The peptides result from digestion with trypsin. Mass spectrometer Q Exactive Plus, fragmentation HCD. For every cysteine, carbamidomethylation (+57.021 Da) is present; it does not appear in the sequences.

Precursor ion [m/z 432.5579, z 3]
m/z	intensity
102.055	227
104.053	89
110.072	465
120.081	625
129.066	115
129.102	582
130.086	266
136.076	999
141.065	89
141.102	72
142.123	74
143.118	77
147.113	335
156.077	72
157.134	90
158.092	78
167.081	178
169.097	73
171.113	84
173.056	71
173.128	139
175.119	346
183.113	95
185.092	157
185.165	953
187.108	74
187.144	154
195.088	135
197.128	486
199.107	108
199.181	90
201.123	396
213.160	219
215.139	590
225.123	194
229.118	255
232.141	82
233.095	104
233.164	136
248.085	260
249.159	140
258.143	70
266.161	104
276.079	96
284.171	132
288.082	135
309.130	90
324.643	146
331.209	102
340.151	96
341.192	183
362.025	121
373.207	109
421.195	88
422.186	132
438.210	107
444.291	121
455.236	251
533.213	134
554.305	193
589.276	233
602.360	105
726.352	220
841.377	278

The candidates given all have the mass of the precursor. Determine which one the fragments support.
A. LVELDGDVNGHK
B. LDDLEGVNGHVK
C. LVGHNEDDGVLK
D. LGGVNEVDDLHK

Answer A: LVELDGDVNGHK. Matched b and y ion counts: 9 for A, 3 for B, 3 for C and 3 for D.

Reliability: 99%
Identified fragments: 185.165 [a2], 129.102 [y1-H2O], 110.072 [immonium H], 147.113 [y1], 841.377 [y8], 130.086 [y1-NH3], 455.236 [y4], 102.055 [immonium E], 726.352 [y7], 213.160 [b2], 554.305 [y5], 341.192 [y3], 288.082 [DGD internal], 284.171 [y2], 438.210 [y4-NH3], 266.161 [y2-H2O], 309.130 [NGH internal], 421.195 [y8(2+)]